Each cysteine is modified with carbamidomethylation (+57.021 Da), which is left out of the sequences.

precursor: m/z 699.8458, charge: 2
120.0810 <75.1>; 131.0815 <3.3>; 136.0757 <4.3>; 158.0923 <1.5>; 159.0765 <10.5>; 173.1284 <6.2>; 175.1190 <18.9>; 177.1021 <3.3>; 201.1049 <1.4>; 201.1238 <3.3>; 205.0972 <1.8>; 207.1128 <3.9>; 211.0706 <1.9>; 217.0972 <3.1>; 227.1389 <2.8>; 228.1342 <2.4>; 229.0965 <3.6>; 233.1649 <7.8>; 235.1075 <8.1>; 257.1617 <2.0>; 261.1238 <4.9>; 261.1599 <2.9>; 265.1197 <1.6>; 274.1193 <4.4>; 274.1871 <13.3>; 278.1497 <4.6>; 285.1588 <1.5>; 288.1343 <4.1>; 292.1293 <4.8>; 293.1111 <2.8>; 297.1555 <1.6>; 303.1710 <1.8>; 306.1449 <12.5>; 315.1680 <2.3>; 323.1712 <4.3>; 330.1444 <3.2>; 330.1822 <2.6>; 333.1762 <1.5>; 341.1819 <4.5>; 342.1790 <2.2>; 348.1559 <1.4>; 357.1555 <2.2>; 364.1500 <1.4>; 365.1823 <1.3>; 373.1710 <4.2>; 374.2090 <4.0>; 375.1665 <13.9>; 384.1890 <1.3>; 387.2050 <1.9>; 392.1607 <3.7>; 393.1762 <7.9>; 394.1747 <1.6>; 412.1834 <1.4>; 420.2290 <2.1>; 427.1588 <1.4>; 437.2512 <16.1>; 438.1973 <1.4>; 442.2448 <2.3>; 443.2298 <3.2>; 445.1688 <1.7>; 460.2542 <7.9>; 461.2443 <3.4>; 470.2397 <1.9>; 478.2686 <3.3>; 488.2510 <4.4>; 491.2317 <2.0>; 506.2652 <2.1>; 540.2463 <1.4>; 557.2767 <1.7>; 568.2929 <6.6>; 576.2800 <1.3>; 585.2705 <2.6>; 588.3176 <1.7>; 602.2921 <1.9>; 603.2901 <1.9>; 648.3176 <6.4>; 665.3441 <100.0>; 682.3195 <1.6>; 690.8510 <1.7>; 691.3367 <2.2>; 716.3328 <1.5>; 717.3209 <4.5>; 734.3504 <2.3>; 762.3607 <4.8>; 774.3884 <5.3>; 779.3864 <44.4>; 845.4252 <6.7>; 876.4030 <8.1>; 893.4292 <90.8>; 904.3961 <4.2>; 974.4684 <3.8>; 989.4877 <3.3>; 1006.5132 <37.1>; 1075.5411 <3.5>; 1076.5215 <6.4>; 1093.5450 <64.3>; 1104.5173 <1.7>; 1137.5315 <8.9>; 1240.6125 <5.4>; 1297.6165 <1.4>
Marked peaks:
175.1190 → y1
274.1871 → y2
437.2512 → y3
568.2929 → y4
665.3441 → y5
779.3864 → y6
893.4292 → y7
1006.5132 → y8
1093.5450 → y9
1240.6125 → y10
159.0765 → b2
306.1449 → b3
393.1762 → b4
506.2652 → b5
734.3504 → b7
158.0923 → y1-NH3
257.1617 → y2-NH3
648.3176 → y5-NH3
762.3607 → y6-NH3
876.4030 → y7-NH3
989.4877 → y8-NH3
1075.5411 → y9-H2O
1076.5215 → y9-NH3
288.1343 → b3-H2O
375.1665 → b4-H2O
488.2510 → b5-H2O
602.2921 → b6-H2O
716.3328 → b7-H2O
717.3209 → b7-NH3
131.0815 → a2
278.1497 → a3
365.1823 → a4
478.2686 → a5
691.3367 → p-NH3²⁺
173.1284 → internal SL-CO
177.1021 → internal GF-CO
201.1238 → internal SL
205.0972 → internal GF
207.1128 → internal FS-CO
217.0972 → internal FS-H2O
228.1342 → internal LN
235.1075 → internal FS
274.1193 → internal GFS-H2O
292.1293 → internal GFS
297.1555 → internal SLN-H2O
315.1680 → internal SLN
342.1790 → internal LNN
392.1607 → internal PMY
491.2317 → internal PMYV
120.0810 → imm F
136.0757 → imm Y
Assignment: TGFSLNNPMYVR
ID confidence: 99%
Formula: C62H95N17O18S | Calculated mass: 1397.6762 Da | From protein: Stabilizer of axonemal microtubules 4 (SAXO4, Q7Z5V6) | Protein positions: 319-330 | Taxon: Homo sapiens | Measured neutral mass: 1397.677 Da | Order not fixed by the main ion series: T1-G2

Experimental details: The sample was obtained from Homo sapiens. Fragmented using HCD.